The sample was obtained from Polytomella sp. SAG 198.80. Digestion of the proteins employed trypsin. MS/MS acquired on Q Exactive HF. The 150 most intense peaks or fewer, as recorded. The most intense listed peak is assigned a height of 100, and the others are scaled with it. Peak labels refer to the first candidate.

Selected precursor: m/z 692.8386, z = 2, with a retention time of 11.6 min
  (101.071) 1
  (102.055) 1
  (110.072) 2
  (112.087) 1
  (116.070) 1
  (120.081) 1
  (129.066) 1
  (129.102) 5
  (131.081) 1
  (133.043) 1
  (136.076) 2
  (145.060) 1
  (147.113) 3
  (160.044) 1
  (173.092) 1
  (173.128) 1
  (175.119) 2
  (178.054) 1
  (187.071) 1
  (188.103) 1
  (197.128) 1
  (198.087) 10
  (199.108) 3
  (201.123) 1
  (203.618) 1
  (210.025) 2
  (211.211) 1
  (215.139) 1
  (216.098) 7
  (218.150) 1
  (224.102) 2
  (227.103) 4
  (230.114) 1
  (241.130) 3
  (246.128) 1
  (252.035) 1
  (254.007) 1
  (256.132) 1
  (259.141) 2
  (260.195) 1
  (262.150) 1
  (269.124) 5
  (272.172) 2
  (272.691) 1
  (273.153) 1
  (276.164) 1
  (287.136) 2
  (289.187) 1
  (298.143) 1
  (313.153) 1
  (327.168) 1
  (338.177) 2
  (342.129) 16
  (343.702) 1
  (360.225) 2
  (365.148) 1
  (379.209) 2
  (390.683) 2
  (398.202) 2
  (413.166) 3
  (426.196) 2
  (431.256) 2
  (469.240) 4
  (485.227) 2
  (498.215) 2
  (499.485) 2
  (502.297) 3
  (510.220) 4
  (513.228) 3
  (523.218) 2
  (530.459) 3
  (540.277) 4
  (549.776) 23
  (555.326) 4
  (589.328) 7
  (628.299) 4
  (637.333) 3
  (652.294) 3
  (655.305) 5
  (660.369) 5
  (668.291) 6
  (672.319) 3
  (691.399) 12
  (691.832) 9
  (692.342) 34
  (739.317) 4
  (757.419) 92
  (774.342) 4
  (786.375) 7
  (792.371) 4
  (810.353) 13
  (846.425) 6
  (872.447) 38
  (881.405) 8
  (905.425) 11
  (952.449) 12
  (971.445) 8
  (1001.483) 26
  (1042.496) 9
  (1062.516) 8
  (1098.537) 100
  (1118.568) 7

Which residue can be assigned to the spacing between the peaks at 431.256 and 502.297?
The distance between the peaks is 71.041, which fits the residue mass of alanine (A), 71.037.

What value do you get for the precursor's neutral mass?
Result 1383.663 Da; calc: (m/z − 1.00728) × 2.

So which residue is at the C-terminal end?
That is lysine (K).

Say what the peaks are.
ion	m/z
a2	101.07
imm E	102.06
b2	129.07
y1-H2O	129.10
internal-GS	145.06
y1	147.11
a3	188.10
b3-H2O	198.09
internal-PE-CO	199.11
y2-NH3	201.12
b3	216.10
y2	218.15
internal-PE	227.10
internal-ASA	230.11
internal-SAP	256.13
a4	259.14
b4-H2O	269.12
b4	287.14
y3	289.19
internal-GSAP	313.15
internal-PASA	327.17
internal-PED	342.13
y4	360.23
y9++	379.21
internal-PASAA	398.20
internal-APED	413.17
y5	431.26
internal-PASAAA	469.24
y6	502.30
internal-PEDPA	510.22
b6	513.23
y12++	549.78
y7	589.33
y8	660.37
y9	757.42
y10	872.45
y11	1001.48
y12	1098.54

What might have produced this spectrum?
AGSAPEDPASAAAAAK
Certainty: firm
Not ruled out: none close

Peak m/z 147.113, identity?
Peak at m/z 147.113, assigned y1: the last residue (K), charge 1+.

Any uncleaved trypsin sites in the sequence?
None present.

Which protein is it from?
Uncharacterized protein (PPAR00522_LOCUS11020, A0A7S0YG91, Polytomella parva), residues 365 to 380.